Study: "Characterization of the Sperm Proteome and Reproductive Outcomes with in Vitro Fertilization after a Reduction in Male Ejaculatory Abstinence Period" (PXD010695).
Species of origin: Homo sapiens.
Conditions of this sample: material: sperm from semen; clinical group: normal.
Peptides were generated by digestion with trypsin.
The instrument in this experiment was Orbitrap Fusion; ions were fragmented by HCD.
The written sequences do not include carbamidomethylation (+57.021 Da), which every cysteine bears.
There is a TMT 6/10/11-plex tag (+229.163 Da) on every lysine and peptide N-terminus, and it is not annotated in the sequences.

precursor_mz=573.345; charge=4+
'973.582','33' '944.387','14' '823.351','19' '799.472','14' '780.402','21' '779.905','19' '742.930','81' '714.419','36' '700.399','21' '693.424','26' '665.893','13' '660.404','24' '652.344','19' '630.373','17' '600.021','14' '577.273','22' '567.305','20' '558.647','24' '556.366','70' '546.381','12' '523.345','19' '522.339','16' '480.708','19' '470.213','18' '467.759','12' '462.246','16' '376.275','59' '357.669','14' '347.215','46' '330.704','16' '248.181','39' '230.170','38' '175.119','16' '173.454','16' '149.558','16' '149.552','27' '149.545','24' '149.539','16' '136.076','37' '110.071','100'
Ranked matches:
  VVQHLGPATDFYKK [99%]
Mods: only the fixed ones; Molecular formula: C99[13C]12H175N22[15N]3O26; Theoretical neutral mass: 2289.3454 Da; Bonds covered: 8 of 13; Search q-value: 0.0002; From protein: Protein transport protein Sec24B (SEC24B, O95487); Protein positions: 837-850; Measured neutral mass: 2289.351 Da
Peaks accounted for: 376.275 -> y1, 522.339 -> y4^2, 630.373 -> y6^2, 665.893 -> y7^2, 714.419 -> y8^2, 742.930 -> y9^2, 799.472 -> y10^2, 556.366 -> b3, 693.424 -> b4, 347.215 -> b4^2, 110.071 -> imm(H), 136.076 -> imm(Y), 230.170 -> tag ion